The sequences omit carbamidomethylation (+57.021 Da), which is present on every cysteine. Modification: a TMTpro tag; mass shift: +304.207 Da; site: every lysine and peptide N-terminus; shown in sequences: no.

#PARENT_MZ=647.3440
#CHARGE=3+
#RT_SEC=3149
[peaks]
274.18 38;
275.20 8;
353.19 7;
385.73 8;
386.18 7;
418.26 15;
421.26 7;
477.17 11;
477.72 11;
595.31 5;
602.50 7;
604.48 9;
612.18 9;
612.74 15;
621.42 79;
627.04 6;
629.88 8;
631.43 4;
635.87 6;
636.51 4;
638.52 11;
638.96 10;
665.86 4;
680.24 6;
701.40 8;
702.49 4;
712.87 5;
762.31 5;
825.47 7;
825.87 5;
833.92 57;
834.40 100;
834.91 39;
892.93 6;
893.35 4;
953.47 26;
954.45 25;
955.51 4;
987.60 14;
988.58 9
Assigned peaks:
274.18  y2 +VR
604.48  y5 +SQD
953.47  y8 +PDH
477.72  y8^2
418.26  b1 +I
602.50  b3 +PS
701.40  b4 +V
987.60  b7 +SAQ
834.40  b13^2
702.49  b4 13C
988.58  b7 13C
Peptide candidates:
- IPSVSAQPDHSQDVR (prob. 99%)
Modifications: only the fixed ones
Elemental formula: C76[13C]7H135N23[15N]2O28
Mass error: +0.9 ppm
Source protein: Acetylornithine deacetylase/Succinyl-diaminopimelate desuccinylase-related deacylase (KY5_5305, A0A291QFT8)
Position in protein: 37-51
Organism: Streptomyces formicae

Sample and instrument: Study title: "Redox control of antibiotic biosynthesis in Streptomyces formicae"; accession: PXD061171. The sample material stems from Streptomyces formicae. The sample: material: whole-cell biomass; medium: SFM agar; time: 5 days growth. Peptides were produced with trypsin as the protease. Instrument and fragmentation method: Orbitrap Eclipse, CID. Fragment tolerance: 0.5 m/z.